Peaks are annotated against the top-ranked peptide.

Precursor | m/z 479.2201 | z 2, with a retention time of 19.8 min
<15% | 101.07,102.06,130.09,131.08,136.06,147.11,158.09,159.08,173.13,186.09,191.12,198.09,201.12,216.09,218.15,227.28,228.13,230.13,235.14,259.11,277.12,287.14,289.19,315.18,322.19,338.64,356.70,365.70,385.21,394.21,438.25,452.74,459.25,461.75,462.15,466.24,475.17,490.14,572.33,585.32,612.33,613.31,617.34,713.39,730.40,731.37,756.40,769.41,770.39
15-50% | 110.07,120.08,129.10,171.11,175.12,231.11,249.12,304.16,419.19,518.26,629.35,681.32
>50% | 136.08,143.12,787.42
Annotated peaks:
  102.06 a1
  120.08 Imm-F
  136.08 Imm-Y
  158.09 y1-17
  175.12 y1
  249.12 a2
  259.11 b2-18
  277.12 b2
  287.14 y2-17
  304.16 y2
  419.19 y3
  518.26 y4
  681.32 y5
ID: EFYVDER
Probability: 98%
Molecular formula: C43H60N10O15; Calculated mass: 956.4240 Da; Cleavages seen: 5 of 6; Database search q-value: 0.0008; Precursor neutral mass: 956.426 Da; Cleavage: one end was not made by the enzyme

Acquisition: The digest was prepared with trypsin. For these spectra the fragmentation method was HCD.